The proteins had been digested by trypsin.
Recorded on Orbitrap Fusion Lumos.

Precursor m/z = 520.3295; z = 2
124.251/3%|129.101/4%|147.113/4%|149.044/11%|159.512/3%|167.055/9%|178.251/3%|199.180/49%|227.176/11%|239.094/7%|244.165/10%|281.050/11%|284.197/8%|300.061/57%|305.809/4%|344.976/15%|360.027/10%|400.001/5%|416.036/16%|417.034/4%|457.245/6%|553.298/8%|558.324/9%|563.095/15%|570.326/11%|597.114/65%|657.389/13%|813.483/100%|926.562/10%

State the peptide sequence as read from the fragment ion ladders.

The precursor at m/z 520.3295 with charge 2+ has a neutral mass of 1038.644 Da.

From a start of water plus a proton (19.018), the y ions read from the C-terminal end:
y1 147.113: +128.095 = K
y2 244.165: +97.052 = P
y(n) 558.324: +314.159 = possibly K + W
y(n) 657.389: +99.065 = V
y(n) 813.483: +156.094 = possibly R, or G + V
y(n) 926.562: +113.079 = L/I
From the last y ion to the intact peptide (MH+): 113.09 = L/I

Take a proton (1.007) as the start and read the b series from the N-terminus:
b2 227.176: +226.169 = possibly L/I + L/I
b3 284.197: +57.021 = G

Joining the ladders at b 284.197 and y 657.389: 99.07 = V

The steps fix LLGVV[gap 314.159]PK, where a mass stands for residues that they leave open. L is written for L/I.

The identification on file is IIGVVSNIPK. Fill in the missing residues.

314.159 Da is SNI, whose residues add up to 314.159.
The whole peptide comes to 1038.644 Da, against 1038.644 measured.

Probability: 99%
Explained peaks:
129.101 → y1-H2O
147.113 → y1
199.180 → a2
227.176 → b2
244.165 → y2
284.197 → b3
558.324 → y5
657.389 → y6
813.483 → y8
926.562 → y9